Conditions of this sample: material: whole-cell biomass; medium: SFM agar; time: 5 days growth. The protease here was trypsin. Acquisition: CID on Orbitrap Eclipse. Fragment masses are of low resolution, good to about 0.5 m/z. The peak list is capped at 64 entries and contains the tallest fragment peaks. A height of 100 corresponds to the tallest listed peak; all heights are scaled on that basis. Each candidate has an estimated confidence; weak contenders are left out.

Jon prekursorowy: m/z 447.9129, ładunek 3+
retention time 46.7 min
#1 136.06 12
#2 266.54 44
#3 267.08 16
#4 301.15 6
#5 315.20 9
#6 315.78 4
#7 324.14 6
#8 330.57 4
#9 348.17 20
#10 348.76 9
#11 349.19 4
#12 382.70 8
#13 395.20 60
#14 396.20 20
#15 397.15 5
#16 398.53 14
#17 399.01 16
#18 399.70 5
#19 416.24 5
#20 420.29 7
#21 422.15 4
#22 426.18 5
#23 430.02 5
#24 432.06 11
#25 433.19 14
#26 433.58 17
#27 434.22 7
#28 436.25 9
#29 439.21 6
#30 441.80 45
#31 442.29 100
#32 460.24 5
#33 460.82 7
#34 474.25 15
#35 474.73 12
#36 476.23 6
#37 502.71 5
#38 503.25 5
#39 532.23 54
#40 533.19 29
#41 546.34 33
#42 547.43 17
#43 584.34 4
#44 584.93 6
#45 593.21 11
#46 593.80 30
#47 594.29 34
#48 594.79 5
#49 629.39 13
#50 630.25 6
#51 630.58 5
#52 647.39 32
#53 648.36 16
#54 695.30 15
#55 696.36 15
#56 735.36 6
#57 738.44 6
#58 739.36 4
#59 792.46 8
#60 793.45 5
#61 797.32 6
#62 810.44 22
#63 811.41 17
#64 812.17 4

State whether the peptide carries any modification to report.
Yes, modified as follows: a TMTpro tag on the N-terminus.

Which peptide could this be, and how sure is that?
[TMTpro]-AGLTYHGYR - 0.99

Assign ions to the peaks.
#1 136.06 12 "imm(Y)"
#2 266.54 44 "y4++"
#3 267.08 16 "?"
#4 301.15 6 "?"
#5 315.20 9 "b4-H2O++"
#6 315.78 4 "?"
#7 324.14 6 "b4++"
#8 330.57 4 "?"
#9 348.17 20 "y5++ or a1"
#10 348.76 9 "?"
#11 349.19 4 "?"
#12 382.70 8 "?"
#13 395.20 60 "y3"
#14 396.20 20 "y3 13C"
#15 397.15 5 "?"
#16 398.53 14 "?"
#17 399.01 16 "y6++"
#18 399.70 5 "?"
#19 416.24 5 "?"
#20 420.29 7 "?"
#21 422.15 4 "?"
#22 426.18 5 "?"
#23 430.02 5 "?"
#24 432.06 11 "?"
#25 433.19 14 "b2"
#26 433.58 17 "?"
#27 434.22 7 "?"
#28 436.25 9 "?"
#29 439.21 6 "?"
#30 441.80 45 "precursor-H2O+++"
#31 442.29 100 "?"
#32 460.24 5 "?"
#33 460.82 7 "?"
#34 474.25 15 "b6++"
#35 474.73 12 "?"
#36 476.23 6 "?"
#37 502.71 5 "b7++"
#38 503.25 5 "?"
#39 532.23 54 "y4"
#40 533.19 29 "?"
#41 546.34 33 "b3"
#42 547.43 17 "?"
#43 584.34 4 "b8++"
#44 584.93 6 "?"
#45 593.21 11 "?"
#46 593.80 30 "?"
#47 594.29 34 "?"
#48 594.79 5 "?"
#49 629.39 13 "b4-H2O"
#50 630.25 6 "b4-H2O 13C"
#51 630.58 5 "?"
#52 647.39 32 "b4"
#53 648.36 16 "b4 13C"
#54 695.30 15 "y5"
#55 696.36 15 "?"
#56 735.36 6 "?"
#57 738.44 6 "?"
#58 739.36 4 "?"
#59 792.46 8 "b5-H2O"
#60 793.45 5 "b5-H2O 13C"
#61 797.32 6 "?"
#62 810.44 22 "b5"
#63 811.41 17 "?"
#64 812.17 4 "?"

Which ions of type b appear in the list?
b2, b3, b4, b5, b6, b7 and b8.